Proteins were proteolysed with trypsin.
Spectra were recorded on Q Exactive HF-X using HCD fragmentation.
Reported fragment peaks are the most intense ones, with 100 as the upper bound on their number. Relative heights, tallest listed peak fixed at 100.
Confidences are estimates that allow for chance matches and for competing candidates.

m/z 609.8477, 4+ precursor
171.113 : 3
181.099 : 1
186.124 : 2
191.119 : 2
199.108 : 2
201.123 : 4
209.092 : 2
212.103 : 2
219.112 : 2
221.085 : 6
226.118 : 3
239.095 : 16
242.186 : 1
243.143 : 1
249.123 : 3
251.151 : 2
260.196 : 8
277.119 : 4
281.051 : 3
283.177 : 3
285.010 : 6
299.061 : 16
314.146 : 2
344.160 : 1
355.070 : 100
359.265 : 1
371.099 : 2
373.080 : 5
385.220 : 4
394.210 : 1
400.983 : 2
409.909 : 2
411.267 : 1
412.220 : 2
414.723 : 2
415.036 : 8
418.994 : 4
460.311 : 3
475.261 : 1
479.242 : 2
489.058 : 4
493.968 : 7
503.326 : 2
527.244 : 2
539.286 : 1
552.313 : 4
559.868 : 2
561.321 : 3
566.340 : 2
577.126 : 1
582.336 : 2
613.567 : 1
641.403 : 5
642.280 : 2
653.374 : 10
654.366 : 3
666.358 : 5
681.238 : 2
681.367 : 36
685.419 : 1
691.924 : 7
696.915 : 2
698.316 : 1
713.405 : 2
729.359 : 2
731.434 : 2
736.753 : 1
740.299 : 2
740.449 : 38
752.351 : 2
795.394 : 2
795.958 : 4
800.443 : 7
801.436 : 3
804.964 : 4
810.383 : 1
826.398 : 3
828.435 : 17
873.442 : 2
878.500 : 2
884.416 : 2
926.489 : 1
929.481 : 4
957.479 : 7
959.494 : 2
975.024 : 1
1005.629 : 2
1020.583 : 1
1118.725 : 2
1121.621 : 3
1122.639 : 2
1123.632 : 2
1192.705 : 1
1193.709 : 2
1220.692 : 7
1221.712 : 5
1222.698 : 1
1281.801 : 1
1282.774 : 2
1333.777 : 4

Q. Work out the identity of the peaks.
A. 260.196 is y2 +IK | 359.265 is y3 +V | 460.311 is y4 +T | 503.326 is y8^2 | 1118.725 is y9 +I | 559.868 is y9^2 | 1281.801 is y10 +Y | 641.403 is y10^2 | 691.924 is y11^2 +T | 740.449 is y12^2 +P | 493.968 is y12^3 | 804.964 is y13^2 +E | 878.500 is y14^2 +F | 736.753 is y19^3 | 385.220 is b3 +DIR | 539.286 is b5 +PG | 681.367 is b7 +AA | 828.435 is b8 +F | 414.723 is b8^2 | 957.479 is b9 +E | 479.242 is b9^2 | 242.186 is y2-H2O | 731.434 is y12-H2O^2 | 795.958 is y13-H2O^2 | 201.123 is a2 | 653.374 is a7 | 800.443 is a8 | 929.481 is a9 | 226.118 is internal PGA

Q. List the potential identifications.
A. DIRPGAAFEPTYIYRLLTVIK - 0.99

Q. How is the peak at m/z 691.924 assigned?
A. m/z 691.924 is labelled y11^2, which refers to the last 11 residues (TYIYRLLTVIK), charge 2+.

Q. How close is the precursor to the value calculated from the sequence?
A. Calculated m/z 609.8467 implies an error of +1.7 ppm.

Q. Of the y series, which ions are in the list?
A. y2, y3, y4, y8, y9, y10, y11, y12, y13, y14 and y19.

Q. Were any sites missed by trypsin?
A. Number missed: 1, directly after R15.